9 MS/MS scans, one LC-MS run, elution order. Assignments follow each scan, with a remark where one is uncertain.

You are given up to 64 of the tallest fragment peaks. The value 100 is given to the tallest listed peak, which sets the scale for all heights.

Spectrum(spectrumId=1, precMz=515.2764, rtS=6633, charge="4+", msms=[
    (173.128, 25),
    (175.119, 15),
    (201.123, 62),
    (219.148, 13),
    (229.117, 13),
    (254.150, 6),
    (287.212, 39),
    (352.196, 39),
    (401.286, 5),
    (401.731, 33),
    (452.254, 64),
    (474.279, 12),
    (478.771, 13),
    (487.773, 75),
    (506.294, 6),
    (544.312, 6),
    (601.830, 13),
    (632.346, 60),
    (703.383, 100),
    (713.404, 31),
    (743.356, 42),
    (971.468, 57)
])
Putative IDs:
#1 KLAEEN[+0.9840]GIDLATVAGTGKGGR | 90%
Bond coverage: 10 of 20
Peak labels:
y1 +R	175.12
y5	474.28
y7 +GT	632.35
y8 +A	703.38
y8^2+	352.20
y9^2+ +V	401.73
y10^2+ +T	452.25
y11^2+ +A	487.77
y12^2+ +L	544.31
y13^2+ +D	601.83
b7	743.36
b9 +ID	971.47
y11-H2O^2+	478.77
int. TV-CO	173.13
int. TV	201.12
int. ID	229.12

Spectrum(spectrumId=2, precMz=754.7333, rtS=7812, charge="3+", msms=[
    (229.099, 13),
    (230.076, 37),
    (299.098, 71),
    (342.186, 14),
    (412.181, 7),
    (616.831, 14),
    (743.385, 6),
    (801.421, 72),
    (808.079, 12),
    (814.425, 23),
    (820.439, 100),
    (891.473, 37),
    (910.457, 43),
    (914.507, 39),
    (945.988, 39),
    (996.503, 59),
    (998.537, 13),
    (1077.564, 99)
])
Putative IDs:
#1 GVITASAGNHAQGVALAASHLGMK picked at isotope +1 | 80%
#2 GVITASAGNHAQGVALAAAHLGM[+15.9949]K picked at isotope +1 | 10%
The fragments do not clearly separate these candidates.
Peak labels under the best match:
y7	743.39
y8 +A	814.43
y10 +AL	998.54
y19^2+	910.46
y20^2+ +A	945.99
y21^2+ +T	996.50

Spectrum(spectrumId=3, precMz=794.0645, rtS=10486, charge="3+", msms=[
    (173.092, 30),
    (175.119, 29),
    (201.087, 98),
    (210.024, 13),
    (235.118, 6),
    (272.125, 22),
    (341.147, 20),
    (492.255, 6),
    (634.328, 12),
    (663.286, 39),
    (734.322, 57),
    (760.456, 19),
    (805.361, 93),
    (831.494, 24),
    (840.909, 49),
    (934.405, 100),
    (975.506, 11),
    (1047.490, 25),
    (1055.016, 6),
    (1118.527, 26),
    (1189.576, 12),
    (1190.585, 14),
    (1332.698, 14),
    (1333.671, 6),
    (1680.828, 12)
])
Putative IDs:
#1 AEASAGLVPHSAVAAIEAAC[+57.0215]QAER picked at isotope +1 | 99%
Bond coverage: 12 of 23
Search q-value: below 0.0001
Peak labels:
y1 +R	175.12
y5	663.29
y6 +A	734.32
y7 +A	805.36
y8 +E	934.41
y9 +I	1047.49
y10 +A	1118.53
y11 +A	1189.58
y16	1680.83
y16^2+	840.91
y19^2+ +GLV	975.51
b2 +AE	201.09
b3 +A	272.13
b15	1332.70
b4-H2O	341.15
a2	173.09
int. PH	235.12
int. PHSAV	492.26
y11 isotope	1190.59

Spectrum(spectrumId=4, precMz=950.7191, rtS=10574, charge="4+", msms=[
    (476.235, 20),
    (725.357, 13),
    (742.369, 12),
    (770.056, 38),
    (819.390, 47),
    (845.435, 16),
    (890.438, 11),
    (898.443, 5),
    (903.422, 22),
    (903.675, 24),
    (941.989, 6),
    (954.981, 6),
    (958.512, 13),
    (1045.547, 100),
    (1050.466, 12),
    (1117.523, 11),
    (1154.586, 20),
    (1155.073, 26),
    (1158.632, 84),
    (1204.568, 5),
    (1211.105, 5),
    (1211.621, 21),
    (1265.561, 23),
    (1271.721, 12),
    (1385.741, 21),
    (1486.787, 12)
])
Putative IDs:
#1 GREVLDSRGNPTVEADVLLDN[+0.9840]GIIGSAC[+57.0215]APSGASTGSR | 50%
#2 GREVLDSRGNPTVEADVLLDNGIIGSAC[+57.0215]APSGASTGSR picked at isotope +1 | 10%
The extra dalton could be deamidation or an isotope peak.
Peak labels under the best match:
y9	819.39
y10 +A	890.44
y11 +C[+57.0215]	1050.47
y14 +GSA	1265.56
b17^2+	898.44
b18^2+ +L	954.98
b22^2+	1155.07
b23^2+ +I	1211.62

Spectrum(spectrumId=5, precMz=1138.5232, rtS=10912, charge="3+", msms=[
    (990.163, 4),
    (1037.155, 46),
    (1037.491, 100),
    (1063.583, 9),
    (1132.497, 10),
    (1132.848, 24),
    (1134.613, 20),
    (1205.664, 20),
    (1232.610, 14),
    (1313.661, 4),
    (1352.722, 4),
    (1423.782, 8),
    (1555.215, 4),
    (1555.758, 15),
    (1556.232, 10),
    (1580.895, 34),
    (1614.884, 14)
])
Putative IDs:
#1 DSTPGC[+57.0215]TTEGQGFRDQHDAFAAANTVIFGVSR picked at isotope +1 | 60%
Peak labels:
y10	1063.58
y11 +A	1134.61
y12 +A	1205.66
y13 +F	1352.72
y14 +A	1423.78
y23^2+	1232.61
y29^2+	1555.22
y29^3+	1037.16
precursor-NH3^3+	1132.50
y29^3+ isotope	1037.49

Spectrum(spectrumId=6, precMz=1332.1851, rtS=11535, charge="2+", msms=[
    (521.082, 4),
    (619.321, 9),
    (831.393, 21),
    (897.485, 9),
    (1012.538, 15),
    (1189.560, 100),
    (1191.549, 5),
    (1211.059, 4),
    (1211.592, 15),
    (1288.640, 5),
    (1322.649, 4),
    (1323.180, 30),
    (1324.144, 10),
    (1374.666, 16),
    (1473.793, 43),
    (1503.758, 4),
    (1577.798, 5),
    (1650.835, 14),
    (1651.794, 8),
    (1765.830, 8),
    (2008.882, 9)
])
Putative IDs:
#1 IKGLELGADDYLGKPFNPDELMAR picked at isotope +1 | 90%
Bond coverage: 6 of 23
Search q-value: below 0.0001
Peak labels:
y5	619.32
y7 +PD	831.39
y10 +PFN	1189.56
y12 +GK	1374.67
y14 +YL	1650.84
y15 +D	1765.83
b10	1012.54
b14	1473.79
precursor-NH3^2+	1323.18

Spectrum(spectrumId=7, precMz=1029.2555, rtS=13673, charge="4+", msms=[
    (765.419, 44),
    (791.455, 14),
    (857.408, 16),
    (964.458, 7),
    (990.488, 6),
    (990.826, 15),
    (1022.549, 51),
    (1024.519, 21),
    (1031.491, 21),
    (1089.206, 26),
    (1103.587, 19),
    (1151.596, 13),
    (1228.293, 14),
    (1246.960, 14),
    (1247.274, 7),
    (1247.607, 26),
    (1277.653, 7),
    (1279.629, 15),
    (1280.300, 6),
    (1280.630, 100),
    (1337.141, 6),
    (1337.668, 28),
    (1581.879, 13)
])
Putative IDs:
#1 C[+57.0215]LTGYDLAHLRDEQGRFNLNSVLC[+57.0215]GAEGSLGYVVEAK picked at isotope +2 | 55%
Peak labels:
y7	765.42
y10 +GSL	1022.55
y11 +E	1151.60
y13 +GA	1279.63
y35^3+	1280.30
b22^2+	1280.63
b23^2+ +L	1337.14

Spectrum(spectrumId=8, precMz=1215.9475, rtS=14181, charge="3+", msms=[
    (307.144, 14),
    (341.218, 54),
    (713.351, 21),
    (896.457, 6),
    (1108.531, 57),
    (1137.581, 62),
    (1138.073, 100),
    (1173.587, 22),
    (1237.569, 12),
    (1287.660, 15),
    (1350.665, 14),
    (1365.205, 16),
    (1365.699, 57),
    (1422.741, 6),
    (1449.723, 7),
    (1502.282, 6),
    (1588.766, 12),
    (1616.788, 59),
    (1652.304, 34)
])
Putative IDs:
#1 VLQAGGDC[+57.0215]LGVDLAPGTYHGLVVLEPDSILFEC[+57.0215]K picked at isotope +3 | 90%
Bond coverage: 9 of 33
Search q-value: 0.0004
Peak labels:
y2 +C[+57.0215]K	307.14
y7	896.46
y9 +PD	1108.53
y10 +E	1237.57
y11 +L	1350.67
y12 +V	1449.72
y20^2+	1137.58
y25^2+	1365.21
b3 +VLQ	341.22
b23-H2O^2+	1138.07
b27-NH3^2+	1365.70

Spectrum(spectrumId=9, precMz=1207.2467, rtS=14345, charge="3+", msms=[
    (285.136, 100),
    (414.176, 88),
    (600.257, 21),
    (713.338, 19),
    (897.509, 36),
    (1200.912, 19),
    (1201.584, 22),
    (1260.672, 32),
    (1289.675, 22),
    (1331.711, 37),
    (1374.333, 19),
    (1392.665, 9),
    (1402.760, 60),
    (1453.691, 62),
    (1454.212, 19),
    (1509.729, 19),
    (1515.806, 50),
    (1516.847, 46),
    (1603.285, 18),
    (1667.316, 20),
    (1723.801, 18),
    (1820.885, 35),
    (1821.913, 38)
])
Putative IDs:
#1 FHEWLGN[+0.9840]SWGVLFSHPADFTPVC[+57.0215]TTELGLTAK picked at isotope +1 | 55%
Peak labels:
y12	1289.68
y17	1820.89
y27^2+	1453.69
y29^2+ +WL	1603.29
b2 +FH	285.14
b3 +E	414.18
b4 +W	600.26
b5 +L	713.34
precursor-H2O^3+	1200.91

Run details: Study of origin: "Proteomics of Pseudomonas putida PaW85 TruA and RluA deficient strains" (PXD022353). The specimen is from Pseudomonas putida KT2440. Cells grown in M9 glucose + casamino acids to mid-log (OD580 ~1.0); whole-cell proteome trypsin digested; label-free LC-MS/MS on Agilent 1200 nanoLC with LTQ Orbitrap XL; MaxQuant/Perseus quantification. Sample conditions: strain: PaW85 (KT2440 isogenic); material: whole cells; genotype: rluA deletion; medium: M9 glucose + casamino acids; time: mid-log phase. Proteins were digested with trypsin. The mass spectrometer was LTQ Orbitrap XL.